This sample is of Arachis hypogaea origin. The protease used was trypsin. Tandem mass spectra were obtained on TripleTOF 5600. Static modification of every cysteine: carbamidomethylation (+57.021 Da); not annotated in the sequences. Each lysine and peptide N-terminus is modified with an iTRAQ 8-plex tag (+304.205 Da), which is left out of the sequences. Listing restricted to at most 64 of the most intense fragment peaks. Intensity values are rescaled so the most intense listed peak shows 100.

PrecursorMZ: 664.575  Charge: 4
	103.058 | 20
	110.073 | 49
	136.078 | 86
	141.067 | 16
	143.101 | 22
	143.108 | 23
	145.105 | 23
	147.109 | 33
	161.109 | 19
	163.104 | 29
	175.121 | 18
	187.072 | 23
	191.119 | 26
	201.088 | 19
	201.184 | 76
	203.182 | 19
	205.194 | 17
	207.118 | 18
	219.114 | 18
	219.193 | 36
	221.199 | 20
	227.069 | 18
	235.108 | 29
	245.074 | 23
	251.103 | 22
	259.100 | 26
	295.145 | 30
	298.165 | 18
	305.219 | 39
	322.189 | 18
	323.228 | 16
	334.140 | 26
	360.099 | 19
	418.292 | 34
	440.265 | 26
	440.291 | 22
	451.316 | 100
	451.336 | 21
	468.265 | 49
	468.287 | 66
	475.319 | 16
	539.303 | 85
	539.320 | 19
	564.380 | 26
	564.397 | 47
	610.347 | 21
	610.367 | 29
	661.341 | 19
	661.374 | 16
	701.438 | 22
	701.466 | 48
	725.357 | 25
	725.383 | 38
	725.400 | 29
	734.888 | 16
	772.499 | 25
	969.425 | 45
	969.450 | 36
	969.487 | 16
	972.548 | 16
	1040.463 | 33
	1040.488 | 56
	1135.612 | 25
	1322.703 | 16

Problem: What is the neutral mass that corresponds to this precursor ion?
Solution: Multiplying (m/z − 1.00728) by 4 gives a neutral mass of 2654.271 Da.

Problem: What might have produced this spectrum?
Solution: YAADEDAFFADYAEAHLK
Posterior probability: 99%

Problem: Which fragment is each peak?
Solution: y1 451.316, immonium Y 136.078, b7 1040.488, immonium H 110.073, y3 701.466, y2 564.397, b4 725.383, b6 969.450, internal DAF 334.140, y4 772.499, b3 610.347, b2 539.320, internal AHL 322.189, y10++ 734.888

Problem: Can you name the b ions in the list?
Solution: b2, b3, b4, b6 and b7.